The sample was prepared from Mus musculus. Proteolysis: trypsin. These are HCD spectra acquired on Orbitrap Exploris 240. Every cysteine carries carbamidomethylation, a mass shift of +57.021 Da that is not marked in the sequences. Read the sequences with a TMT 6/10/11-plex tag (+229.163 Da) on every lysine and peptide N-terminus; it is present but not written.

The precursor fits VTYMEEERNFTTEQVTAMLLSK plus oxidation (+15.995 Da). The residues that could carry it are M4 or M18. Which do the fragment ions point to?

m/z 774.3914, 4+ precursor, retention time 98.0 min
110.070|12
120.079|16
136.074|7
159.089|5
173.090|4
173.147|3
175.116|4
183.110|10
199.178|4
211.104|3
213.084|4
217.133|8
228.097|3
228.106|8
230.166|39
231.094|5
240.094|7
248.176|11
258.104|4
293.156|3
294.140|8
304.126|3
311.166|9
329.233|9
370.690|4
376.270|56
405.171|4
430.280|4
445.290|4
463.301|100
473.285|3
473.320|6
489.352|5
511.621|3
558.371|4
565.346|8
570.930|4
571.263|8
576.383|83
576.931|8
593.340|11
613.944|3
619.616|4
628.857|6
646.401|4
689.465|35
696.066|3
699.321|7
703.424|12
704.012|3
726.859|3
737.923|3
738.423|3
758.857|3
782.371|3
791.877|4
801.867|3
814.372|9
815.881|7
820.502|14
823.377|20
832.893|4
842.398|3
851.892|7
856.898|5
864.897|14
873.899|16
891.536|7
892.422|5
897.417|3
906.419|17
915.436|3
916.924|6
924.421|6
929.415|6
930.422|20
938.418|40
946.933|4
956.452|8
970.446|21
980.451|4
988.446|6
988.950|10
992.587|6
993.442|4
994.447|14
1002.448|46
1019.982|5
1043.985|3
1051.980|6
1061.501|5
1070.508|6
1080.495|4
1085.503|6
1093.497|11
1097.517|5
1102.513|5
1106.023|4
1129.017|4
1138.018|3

For b11(2+) at 823.377, b13(2+) at 938.418 and b14(2+) at 1002.448, M4 gives a match and placement on M18 gives none. The modification is on M4: VTYM(ox)EEERNFTTEQVTAMLLSK.

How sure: confident
Fragment annotation: 120.079 [imm F] | 136.074 [imm Y] | 173.090 [internal TA] | 213.084 [internal TE-H2O] | 230.166 [tag ion] | 231.094 [internal TE] | 240.094 [internal EQ-H2O] | 258.104 [internal EQ] | 304.126 [internal TAM] | 329.233 [b1] | 376.270 [y1] | 430.280 [b2] | 445.290 [y2-H2O] | 463.301 [y2] | 558.371 [y3-H2O] | 565.346 [a3] | 576.383 [y3] | 593.340 [b3] | 689.465 [y4] | 699.321 [b9(2+)] | 814.372 [b11-H2O(2+)] | 820.502 [y5] | 823.377 [b11(2+)] | 864.897 [b12-H2O(2+)] | 873.899 [b12(2+)] | 891.536 [y6] | 929.415 [b13-H2O(2+)] | 938.418 [b13(2+)] | 980.451 [b6-H2O] | 992.587 [y7] | 993.442 [b14-H2O(2+)] | 1002.448 [b14(2+)] | 1051.980 [b15(2+)] | 1093.497 [b16-H2O(2+)] | 1102.513 [b16(2+)] | 1129.017 [b17-H2O(2+)] | 1138.018 [b17(2+)]